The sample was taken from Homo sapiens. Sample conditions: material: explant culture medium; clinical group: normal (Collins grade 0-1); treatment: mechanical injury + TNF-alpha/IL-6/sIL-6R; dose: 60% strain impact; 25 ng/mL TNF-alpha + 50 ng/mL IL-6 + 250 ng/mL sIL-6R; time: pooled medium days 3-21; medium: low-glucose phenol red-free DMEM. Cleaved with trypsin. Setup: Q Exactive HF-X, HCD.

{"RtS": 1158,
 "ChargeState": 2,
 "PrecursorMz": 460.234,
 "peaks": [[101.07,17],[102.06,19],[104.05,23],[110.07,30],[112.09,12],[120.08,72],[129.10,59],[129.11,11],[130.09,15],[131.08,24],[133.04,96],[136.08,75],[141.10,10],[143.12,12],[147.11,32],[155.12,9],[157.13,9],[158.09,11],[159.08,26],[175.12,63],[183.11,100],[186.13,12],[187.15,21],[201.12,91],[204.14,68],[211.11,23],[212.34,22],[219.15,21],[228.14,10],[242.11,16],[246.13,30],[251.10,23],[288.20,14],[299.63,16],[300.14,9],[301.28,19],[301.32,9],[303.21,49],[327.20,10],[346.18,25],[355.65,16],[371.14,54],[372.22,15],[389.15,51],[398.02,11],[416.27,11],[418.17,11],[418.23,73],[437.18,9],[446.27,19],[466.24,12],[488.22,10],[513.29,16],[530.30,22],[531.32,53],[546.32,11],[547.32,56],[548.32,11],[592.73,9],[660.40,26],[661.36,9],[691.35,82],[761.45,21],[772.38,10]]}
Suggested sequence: EVC[+57.0215]IDVGK (confident)
Modifications: carbamidomethylation on C3 | Formula: C38H66N10O14S | Monoisotopic mass: 918.4481 Da
Annotation: imm C(cam) (133.04) | a2 (201.12) | y6 (691.35) | y4 (418.23) | y2 (204.14) | y1-H2O (129.10) | b3-H2O (371.14) | y5 (531.32) | b3 (389.15) | y3 (303.21) | y1 (147.11) | y6++ (346.18) | b2-H2O (211.11) | a1 (102.06) | y1-NH3 (130.09) | y2-H2O (186.13) | internal VC[+57.0215]ID (488.22)